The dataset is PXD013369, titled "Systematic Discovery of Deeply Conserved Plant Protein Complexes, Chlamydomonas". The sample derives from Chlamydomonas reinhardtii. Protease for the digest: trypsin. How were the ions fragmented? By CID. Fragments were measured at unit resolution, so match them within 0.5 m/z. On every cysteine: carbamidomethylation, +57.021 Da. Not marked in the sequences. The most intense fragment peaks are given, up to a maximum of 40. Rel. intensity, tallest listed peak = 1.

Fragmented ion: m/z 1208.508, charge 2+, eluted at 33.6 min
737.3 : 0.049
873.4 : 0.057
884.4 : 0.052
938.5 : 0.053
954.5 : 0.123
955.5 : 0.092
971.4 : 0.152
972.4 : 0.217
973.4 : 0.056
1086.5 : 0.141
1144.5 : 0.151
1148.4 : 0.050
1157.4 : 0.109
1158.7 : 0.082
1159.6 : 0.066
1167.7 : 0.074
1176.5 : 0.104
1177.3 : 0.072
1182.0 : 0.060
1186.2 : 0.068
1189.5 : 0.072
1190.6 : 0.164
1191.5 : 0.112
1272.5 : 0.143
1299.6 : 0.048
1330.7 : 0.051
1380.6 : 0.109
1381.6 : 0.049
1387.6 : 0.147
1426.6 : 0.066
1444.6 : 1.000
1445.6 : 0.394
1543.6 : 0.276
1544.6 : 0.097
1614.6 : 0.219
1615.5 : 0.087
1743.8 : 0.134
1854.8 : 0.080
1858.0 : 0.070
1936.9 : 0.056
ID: LTAQMQEAVGDDADSM[+15.9949]QEAM[+15.9949]SR
Reliability: 99%
PTMs: oxidation on M16 and oxidation on M20; Chemical formula: C93H154N28O41S3; Calculated mass: 2414.9988 Da; Matched intensity: 67%; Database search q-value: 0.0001; Neutral mass: 2415.001 Da; Residues whose order the peaks leave open: L1-Q6, Q17-E18, A19-R22
Annotated peaks: {"y6": 737.3, "y7": 884.4, "y8": 971.4, "y9": 1086.5, "y10": 1157.4, "y11": 1272.5, "y12": 1387.6, "y13": 1444.6, "y14": 1543.6, "y15": 1614.6, "y16": 1743.8, "b8": 873.4, "b9": 972.4, "b11": 1144.5, "b13": 1330.7, "b18": 1936.9, "y13-H2O": 1426.6, "y17-NH3": 1854.8, "b9-H2O": 954.5, "b9 M+1": 973.4, "y14 M+1": 1544.6, "y15 M+1": 1615.5}